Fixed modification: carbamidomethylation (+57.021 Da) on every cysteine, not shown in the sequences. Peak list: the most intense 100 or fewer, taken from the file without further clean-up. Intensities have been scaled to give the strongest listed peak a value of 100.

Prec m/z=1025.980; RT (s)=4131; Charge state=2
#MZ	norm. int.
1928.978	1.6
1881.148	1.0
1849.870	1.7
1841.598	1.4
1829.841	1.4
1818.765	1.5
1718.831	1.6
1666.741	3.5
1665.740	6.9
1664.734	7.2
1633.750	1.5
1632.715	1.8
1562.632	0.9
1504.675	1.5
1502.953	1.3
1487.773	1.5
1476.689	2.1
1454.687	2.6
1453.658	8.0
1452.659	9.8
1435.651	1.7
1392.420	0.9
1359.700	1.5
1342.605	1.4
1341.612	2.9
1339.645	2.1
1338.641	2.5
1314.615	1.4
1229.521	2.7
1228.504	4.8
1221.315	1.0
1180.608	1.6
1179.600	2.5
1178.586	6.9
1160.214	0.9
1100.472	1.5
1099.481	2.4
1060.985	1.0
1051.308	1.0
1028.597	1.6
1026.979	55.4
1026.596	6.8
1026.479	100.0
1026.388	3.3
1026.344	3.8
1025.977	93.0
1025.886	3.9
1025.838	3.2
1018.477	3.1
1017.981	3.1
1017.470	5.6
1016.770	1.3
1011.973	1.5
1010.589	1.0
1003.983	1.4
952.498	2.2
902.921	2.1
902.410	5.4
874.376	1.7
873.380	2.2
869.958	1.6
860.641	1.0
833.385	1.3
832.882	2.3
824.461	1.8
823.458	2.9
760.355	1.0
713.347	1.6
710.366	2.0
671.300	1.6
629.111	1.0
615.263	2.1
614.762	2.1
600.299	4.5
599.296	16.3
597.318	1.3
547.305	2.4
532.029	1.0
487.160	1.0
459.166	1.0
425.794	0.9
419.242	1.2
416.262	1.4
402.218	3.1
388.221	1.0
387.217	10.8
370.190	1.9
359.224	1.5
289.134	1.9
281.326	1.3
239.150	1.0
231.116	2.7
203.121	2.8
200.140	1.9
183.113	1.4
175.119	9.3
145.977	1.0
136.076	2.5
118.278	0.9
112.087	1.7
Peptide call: MVRPDNCPEELYQLMR
Est. probability: 99%
PTMs: only the fixed ones
Chemical formula: C86H139N25O27S3
Monoisotopic mass: 2049.9434 Da
Intensity explained: 83%
Backbone bonds with an ion: 11 of 15
Measured neutral mass: 2049.945 Da
Matched peaks: 112.087 = immonium R-NH3, 136.076 = immonium Y, 175.119 = y1, 203.121 = a2, 231.116 = b2, 289.134 = y2-NH3, 359.224 = a3, 370.190 = b3-NH3, 387.217 = b3, 388.221 = b3 M+1, 402.218 = y3-NH3, 419.242 = y3, 487.160 = internal PDNC, 547.305 = y4, 599.296 = b5, 600.299 = b5 M+1, 614.762 = b10++, 615.263 = b10++ M+1, 671.300 = b11++, 710.366 = y5, 713.347 = b6, 760.355 = internal PEELYQ, 823.458 = y6, 824.461 = y6 M+1, 832.882 = y13++, 833.385 = y13++ M+1, 873.380 = b7, 874.376 = b7 M+1, 902.410 = y14-NH3++, 952.498 = y7, 1017.470 = precursor-NH3++, 1025.977 = precursor++, 1026.479 = precursor++ M+1, 1026.979 = precursor++ M+2, 1099.481 = b9, 1178.586 = y9, 1179.600 = y9 M+1, 1180.608 = y9 M+2, 1228.504 = b10, 1338.641 = y10, 1339.645 = y10 M+1, 1341.612 = b11, 1342.605 = b11 M+1, 1435.651 = y11-NH3, 1452.659 = y11, 1453.658 = y11 M+1, 1504.675 = b12, 1632.715 = b13, 1664.734 = y13, 1665.740 = y13 M+1, 1666.741 = y13 M+2

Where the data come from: Species of origin: Homo sapiens. Sample conditions: clinical group: histologically normal; time: adult; material: CD8+ T cells; extract: SDS-PAGE gel protein fractionation; method: gel fractionation, LTQ Orbitrap Elite; fraction: 14. The proteins were cleaved with trypsin. The method of fragmentation was HCD.